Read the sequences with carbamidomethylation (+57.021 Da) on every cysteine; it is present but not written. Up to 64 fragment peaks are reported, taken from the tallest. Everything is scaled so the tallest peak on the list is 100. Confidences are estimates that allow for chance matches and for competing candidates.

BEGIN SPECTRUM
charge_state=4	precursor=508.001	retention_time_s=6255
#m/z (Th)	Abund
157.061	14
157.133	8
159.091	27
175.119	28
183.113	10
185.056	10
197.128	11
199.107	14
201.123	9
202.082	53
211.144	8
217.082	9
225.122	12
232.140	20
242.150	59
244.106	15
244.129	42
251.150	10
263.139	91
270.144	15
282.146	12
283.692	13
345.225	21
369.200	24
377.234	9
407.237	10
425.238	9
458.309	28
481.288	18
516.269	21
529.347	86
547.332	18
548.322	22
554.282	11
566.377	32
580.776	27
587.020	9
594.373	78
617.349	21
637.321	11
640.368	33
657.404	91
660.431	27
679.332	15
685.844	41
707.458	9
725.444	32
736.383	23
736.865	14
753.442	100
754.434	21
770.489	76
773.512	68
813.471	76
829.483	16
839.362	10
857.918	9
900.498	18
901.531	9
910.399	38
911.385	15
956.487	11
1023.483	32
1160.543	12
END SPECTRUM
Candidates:
1. SNLGWTPLHLACYFGHR, 99%
Mods: only the fixed ones; Bonds covered: 12 of 16; Protein's organism: Homo sapiens; Observed mass: 2027.975 Da
Marked peaks: y1+ (175.119); y3+ (369.200); y4+ (516.269); y5+ (679.332); y6+ (839.362); y7+ (910.399); y8+ (1023.483); y9+ (1160.543); y9++ (580.776); y10++ (637.321); y11++ (685.844); y14++ (857.918); b2+ (202.082); b2-NH3+ (185.056); immonium W (159.091)
Likely co-fragmented peptide: SGVLQALLGR (2+, m/z 507.31): y2+ (232.140); b3+ (244.129); y3+ (345.225); y4+ (458.309); y5+ (529.347); y6+ (657.404); y7+ (770.489)

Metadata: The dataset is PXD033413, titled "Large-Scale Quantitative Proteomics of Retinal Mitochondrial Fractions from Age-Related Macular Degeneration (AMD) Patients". In terms of species, the sample is from Homo sapiens. Recorded for this sample: material: retinal pigment epithelium, organelle-enriched fraction; clinical group: early AMD (Minnesota Grading System stage 2). Proteins were subjected to digestion with trypsin. Data were collected on Orbitrap Fusion Lumos.